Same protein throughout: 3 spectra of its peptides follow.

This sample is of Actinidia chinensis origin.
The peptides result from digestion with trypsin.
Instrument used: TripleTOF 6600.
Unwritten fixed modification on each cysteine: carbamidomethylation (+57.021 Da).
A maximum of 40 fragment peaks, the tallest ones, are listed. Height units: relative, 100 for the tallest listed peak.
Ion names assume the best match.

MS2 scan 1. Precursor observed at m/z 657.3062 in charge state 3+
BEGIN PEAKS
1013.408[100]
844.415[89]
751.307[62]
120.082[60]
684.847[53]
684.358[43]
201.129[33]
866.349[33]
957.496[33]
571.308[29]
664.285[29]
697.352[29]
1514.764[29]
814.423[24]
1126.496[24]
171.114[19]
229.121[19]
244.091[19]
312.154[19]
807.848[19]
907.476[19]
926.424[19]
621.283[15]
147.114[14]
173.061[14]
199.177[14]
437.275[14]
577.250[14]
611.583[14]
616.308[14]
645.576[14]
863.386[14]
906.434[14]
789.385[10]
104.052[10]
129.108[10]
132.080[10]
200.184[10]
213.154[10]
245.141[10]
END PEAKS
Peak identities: 120.082 = imm F, 147.114 = y1, 229.121 = b2, 577.250 = y5, 664.285 = y6, 697.352 = b6, 751.307 = y7, 844.415 = b7, 866.349 = y8, 957.496 = b8, 1013.408 = y9, 1126.496 = y10
Call: DLKPENFLFDSSDEDAK
Probability: 0.99
Alternative assignments: -

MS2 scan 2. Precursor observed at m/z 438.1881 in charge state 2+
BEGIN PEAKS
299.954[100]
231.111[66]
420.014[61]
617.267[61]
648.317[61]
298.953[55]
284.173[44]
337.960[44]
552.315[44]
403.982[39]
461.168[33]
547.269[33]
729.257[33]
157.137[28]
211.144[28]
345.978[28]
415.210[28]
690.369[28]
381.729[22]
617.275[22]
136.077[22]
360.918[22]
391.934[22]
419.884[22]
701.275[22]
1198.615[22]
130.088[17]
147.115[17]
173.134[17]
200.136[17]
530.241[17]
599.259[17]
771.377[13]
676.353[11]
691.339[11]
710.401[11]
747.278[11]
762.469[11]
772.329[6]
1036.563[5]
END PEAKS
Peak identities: 130.088 = y1-NH3, 147.115 = y1, 231.111 = a2, 284.173 = y2, 415.210 = y3, 461.168 = b4, 530.241 = y4, 599.259 = y5-H2O, 617.267 = y5, 701.275 = a6, 729.257 = b6
Call: [-17.0265]-QFSDMHK
Probability: 0.99
Alternative assignments: -

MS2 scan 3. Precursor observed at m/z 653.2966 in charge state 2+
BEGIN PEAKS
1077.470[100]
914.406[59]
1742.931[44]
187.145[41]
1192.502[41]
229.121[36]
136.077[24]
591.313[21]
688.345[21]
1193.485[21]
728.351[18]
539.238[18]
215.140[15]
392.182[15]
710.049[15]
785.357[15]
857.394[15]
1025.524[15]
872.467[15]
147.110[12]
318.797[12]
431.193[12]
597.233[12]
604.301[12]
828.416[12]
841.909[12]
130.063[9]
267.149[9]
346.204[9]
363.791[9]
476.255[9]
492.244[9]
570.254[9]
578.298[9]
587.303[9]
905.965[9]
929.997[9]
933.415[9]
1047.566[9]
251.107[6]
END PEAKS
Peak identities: 136.077 = imm Y, 147.110 = y1, 229.121 = b2, 392.182 = b3, 431.193 = b4-H2O, 539.238 = y9++, 728.351 = y6, 857.394 = y7, 914.406 = y8, 1077.470 = y9, 1192.502 = y10
Call: IDYGEFATMMK
Probability: 0.99
Alternative assignments: -

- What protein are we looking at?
  non-specific serine/threonine protein kinase (CEY00_Acc05160, A0A2R6RP72).

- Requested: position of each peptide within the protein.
  DLKPENFLFDSSDEDAK (4-20), QFSDMHK (159-165), IDYGEFATMMK (307-317).

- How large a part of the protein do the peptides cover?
  They account for 35 of the protein's 348 residues (10%).